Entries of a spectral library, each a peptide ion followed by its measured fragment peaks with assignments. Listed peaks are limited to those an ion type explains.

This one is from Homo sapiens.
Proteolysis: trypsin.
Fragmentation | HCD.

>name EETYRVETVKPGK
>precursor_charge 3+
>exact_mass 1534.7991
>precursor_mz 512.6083
m/z | Rel. Int. | Annotation
---: | ---: | ---:
129.1027 | 0.99 | y1-H2O
130.0871 | 0.17 | y1-NH3
136.0760 | 0.33 | Imm-Y
147.1129 | 0.28 | y1
204.1348 | 0.20 | y2
231.0978 | 0.26 | a2
241.0820 | 0.28 | b2-H2O
283.1768 | 0.18 | y3-H2O
301.1878 | 1.00 | y3
342.1303 | 0.13 | b3-H2O
426.5799 | 0.14 | y11+++
429.2831 | 0.17 | y4
506.6049 | 0.23 | p-H2O+++
506.9418 | 0.25 | p-H2O+++ iso1
507.3071 | 0.12 | y9++
588.8436 | 0.24 | y10++
629.4006 | 0.19 | y6
630.8589 | 0.09 | y11-NH3++
639.3657 | 0.50 | y11++
661.2978 | 0.29 | b5-H2O
889.3993 | 0.11 | b7-H2O
$$$$
Match confidence: 0.99

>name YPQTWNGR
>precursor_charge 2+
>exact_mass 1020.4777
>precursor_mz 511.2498
m/z | Rel. Int. | Annotation
---: | ---: | ---:
136.0764 | 0.27 | Imm-Y
158.0935 | 0.01 | y1-NH3
159.0929 | 0.03 | Imm-W
175.1197 | 0.04 | y1
198.1246 | 0.07 | int PQ-CO
226.1198 | 0.21 | int PQ
232.1413 | 0.05 | y2
233.1295 | 0.14 | a2
261.1244 | 0.10 | b2
327.1682 | 0.04 | int PQT
329.1573 | 0.04 | y3-NH3
346.1846 | 0.10 | y3
371.1745 | 0.02 | b3-H2O
372.1846 | 0.15 | y6-H2O++
381.1887 | 0.03 | y6++
389.1837 | 0.03 | b3
420.7112 | 0.22 | y7-H2O++
421.2068 | 0.34 | y7-NH3++
429.7167 | 1.00 | y7++
490.2366 | 0.01 | b4
502.2467 | 0.05 | p-H2O++
515.2401 | 0.03 | y4-NH3
532.2655 | 0.24 | y4
615.3045 | 0.03 | y5-H2O
633.3137 | 0.65 | y5
743.3594 | 0.07 | y6-H2O
744.3459 | 0.19 | y6-NH3
761.3723 | 0.50 | y6
858.4220 | 0.17 | y7
$$$$
Match confidence: 0.99

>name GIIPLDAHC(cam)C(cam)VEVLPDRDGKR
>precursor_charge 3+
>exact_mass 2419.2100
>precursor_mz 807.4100
m/z | Rel. Int. | Annotation
---: | ---: | ---:
102.0553 | 0.11 | Imm-E
110.0717 | 0.41 | Imm-H
143.1180 | 0.58 | a2
171.1128 | 0.43 | b2
175.1189 | 0.92 | y1
183.1490 | 0.47 | int IP-CO
209.1037 | 0.09 | int AH
211.1435 | 0.15 | int IP
213.0858 | 0.08 | int PD
316.1866 | 0.16 | y5++
326.1705 | 0.41 | int PLD
360.2342 | 0.64 | y3
397.2061 | 0.12 | int PLDA
528.3008 | 0.10 | y9++
534.2649 | 0.15 | int PLDAH
713.0117 | 0.73 | y18+++
722.3704 | 0.16 | y12++
802.3853 | 0.46 | y13++
826.4141 | 0.11 | y7-NH3
870.9152 | 0.40 | y14++
906.4332 | 0.53 | y15++
955.4387 | 0.12 | y16-NH3++
963.9473 | 0.38 | y16++
1020.4912 | 0.11 | y17++
1060.5103 | 0.21 | y18-NH3++
1069.0182 | 1.00 | y18++
$$$$
Match confidence: 0.99